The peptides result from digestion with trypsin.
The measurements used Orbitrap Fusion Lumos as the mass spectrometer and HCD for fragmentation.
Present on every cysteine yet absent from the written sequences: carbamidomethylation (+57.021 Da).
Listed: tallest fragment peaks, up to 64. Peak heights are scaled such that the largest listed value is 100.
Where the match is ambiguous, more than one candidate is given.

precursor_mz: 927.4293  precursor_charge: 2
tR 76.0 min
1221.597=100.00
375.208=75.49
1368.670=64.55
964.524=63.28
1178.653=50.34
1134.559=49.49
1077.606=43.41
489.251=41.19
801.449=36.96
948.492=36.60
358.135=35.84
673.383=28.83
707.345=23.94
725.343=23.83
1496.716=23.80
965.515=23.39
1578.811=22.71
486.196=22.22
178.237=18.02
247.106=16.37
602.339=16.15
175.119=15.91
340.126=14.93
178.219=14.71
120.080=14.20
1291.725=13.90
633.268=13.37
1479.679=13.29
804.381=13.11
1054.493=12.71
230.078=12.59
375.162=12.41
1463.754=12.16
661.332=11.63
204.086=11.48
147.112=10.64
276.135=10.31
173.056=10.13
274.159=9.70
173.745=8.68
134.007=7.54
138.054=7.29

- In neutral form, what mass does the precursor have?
  Neutral mass = 2 × (m/z − 1.00728) = 1852.844 Da.

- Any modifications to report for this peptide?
  None to report.

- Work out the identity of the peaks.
    147.112 y1 +K
  375.208 y3 +PM
  489.251 y4 +N
  602.339 y5 +L
  673.383 y6 +A
  948.492 y8 +FQ
  1134.559 y10 +GE
  1221.597 y11 +S
  1368.670 y12 +F
  1496.716 y13 +Q
  173.056 b2 +DG
  230.078 b3 +G
  358.135 b4 +Q
  486.196 b5 +Q
  633.268 b6 +F
  1479.679 b14
  804.381 y14-NH3^2
  340.126 b4-H2O
  120.080 immonium F

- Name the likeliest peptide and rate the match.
  - DGGQQFSGEFQALNPMK (0.99)
Another precursor seems to contribute: FQDGDLTLYQSNAILR, charge 2, m/z 927.48; its peaks: y1 175.119, b2 276.135, y8 964.524, y9 1077.606, y10 1178.653, y14 1578.811